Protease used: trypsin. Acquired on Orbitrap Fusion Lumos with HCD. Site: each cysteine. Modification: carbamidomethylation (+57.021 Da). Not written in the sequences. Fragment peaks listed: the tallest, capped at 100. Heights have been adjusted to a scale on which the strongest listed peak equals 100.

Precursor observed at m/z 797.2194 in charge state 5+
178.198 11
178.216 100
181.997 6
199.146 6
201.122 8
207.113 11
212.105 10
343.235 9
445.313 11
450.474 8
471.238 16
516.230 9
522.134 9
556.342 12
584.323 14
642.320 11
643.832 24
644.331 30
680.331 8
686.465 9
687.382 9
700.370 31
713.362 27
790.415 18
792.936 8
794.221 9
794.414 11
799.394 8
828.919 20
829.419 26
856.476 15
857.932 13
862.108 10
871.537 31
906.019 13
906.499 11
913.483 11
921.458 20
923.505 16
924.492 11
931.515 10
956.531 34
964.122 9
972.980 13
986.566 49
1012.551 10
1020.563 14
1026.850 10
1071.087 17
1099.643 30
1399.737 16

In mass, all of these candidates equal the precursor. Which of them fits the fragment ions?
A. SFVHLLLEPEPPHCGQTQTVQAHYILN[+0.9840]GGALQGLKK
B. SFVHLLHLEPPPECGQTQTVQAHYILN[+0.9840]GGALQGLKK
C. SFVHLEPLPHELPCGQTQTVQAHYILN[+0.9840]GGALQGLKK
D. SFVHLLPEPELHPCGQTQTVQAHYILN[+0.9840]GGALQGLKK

Answer: C, SFVHLEPLPHELPCGQTQTVQAHYILN[+0.9840]GGALQGLKK. Ion types: b and y; matched: 15 for A, 15 for B, 20 for C and 18 for D.

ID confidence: high
Explained peaks: y4 at 445.313; y6 at 686.465; y9 at 871.537; y10 at 986.566; y11 at 1099.643; y16(2+) at 856.476; y17(2+) at 906.019; y18(2+) at 956.531; y20(2+) at 1071.087; y23(3+) at 829.419; b4 at 471.238; b5 at 584.323; b6 at 713.362; b8 at 923.505; b9 at 1020.563; b11(2+) at 643.832; b12 at 1399.737; b12(2+) at 700.370; b14(2+) at 828.919; b16(2+) at 921.458; y5-NH3 at 556.342; a2 at 207.113; int(TV) at 201.122; int(PLPHEL) at 687.382; b11(2+) iso1 at 644.331